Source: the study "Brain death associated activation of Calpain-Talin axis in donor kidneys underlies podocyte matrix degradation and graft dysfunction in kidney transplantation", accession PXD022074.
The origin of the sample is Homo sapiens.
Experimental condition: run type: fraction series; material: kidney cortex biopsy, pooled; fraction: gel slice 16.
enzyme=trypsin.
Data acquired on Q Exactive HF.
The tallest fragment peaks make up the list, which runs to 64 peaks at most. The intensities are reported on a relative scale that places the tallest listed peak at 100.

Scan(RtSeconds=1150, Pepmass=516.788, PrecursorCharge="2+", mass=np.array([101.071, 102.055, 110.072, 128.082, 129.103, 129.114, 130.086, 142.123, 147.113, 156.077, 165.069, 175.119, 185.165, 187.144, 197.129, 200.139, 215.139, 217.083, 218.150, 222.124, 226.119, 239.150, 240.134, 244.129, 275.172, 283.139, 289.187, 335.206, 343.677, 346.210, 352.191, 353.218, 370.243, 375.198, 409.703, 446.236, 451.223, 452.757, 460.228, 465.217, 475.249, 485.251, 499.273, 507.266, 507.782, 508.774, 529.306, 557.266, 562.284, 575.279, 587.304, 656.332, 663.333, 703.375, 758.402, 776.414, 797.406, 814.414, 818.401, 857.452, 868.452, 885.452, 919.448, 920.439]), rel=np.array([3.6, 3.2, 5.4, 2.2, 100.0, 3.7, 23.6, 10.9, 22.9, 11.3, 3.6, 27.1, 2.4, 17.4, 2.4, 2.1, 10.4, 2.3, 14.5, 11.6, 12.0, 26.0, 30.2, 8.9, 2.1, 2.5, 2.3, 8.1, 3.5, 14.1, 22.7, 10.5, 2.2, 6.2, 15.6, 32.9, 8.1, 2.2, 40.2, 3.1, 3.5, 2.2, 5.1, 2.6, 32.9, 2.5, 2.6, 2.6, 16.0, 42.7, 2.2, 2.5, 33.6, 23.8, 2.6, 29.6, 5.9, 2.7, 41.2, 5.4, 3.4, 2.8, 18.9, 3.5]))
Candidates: {"QKLTSEGAAK": "99%"}
Modified residues: none; Elemental formula: C43H77N13O16; Calculated mass: 1031.5611 Da; Matched intensity: 47%; Taxon: Homo sapiens; Precursor neutral mass: 1031.561 Da
Explained peaks: a1 at 101.071; Imm-E at 102.055; y1-18 at 129.103; y1-17 at 130.086; y1 at 147.113; y2-18 at 200.139; y2 at 218.150; b2-18 at 239.150; b2-17 at 240.134; y3 at 289.187; y4 at 346.210; b3-17 at 353.218; b3 at 370.243; y9^2+ at 452.757; y5 at 475.249; precursor-18^2+ at 507.782; y6 at 562.284; y7 at 663.333; y8-18 at 758.402; y8 at 776.414; b8-18 at 797.406; b9-18 at 868.452
Probable co-eluting peptide: ITDKEAAER, charge 2, m/z 516.77; its peaks: y1 at 175.119; b2 at 215.139; y3 at 375.198; y4 at 446.236; y5 at 575.279; b5 at 587.304; y6 at 703.375; y7 at 818.401; y8 at 919.448